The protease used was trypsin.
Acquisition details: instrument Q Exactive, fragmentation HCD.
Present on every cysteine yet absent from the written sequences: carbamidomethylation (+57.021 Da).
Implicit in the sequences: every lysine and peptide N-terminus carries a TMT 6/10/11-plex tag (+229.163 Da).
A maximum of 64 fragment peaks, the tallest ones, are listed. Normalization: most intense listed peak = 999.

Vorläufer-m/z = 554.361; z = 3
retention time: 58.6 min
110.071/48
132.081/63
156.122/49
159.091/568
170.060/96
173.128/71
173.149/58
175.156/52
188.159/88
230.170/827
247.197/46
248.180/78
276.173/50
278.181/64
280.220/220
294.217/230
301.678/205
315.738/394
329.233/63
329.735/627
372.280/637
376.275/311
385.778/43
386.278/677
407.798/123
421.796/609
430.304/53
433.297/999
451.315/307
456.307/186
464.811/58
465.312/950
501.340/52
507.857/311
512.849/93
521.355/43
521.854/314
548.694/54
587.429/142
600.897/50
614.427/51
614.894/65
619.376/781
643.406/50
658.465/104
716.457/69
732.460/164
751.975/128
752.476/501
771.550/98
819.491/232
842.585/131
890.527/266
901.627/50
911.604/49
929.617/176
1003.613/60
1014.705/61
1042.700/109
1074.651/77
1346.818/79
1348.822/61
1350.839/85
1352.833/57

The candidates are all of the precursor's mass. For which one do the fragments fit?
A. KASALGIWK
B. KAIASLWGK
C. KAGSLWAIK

Answer: B
Matched fragment ions of the b and y series: 11 for A, 22 for B and 8 for C.

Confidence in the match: 0.99
Fragment annotation:
159.091,immonium W
230.170,intact tag
294.217,b1^2+
301.678,y3-17^2+
329.735,b2^2+
376.275,y1
386.278,b3^2+
421.796,b4^2+
433.297,y2
456.307,b5-18^2+
465.312,b5^2+
512.849,b6-18^2+
521.854,b6^2+
587.429,b1
614.894,b7^2+
619.376,y3
643.406,b8^2+
658.465,b2
732.460,y4
771.550,b3
819.491,y5
842.585,b4
890.527,y6
901.627,a5
911.604,b5-18
929.617,b5
1003.613,y7
1014.705,a6
1042.700,b6
1074.651,y8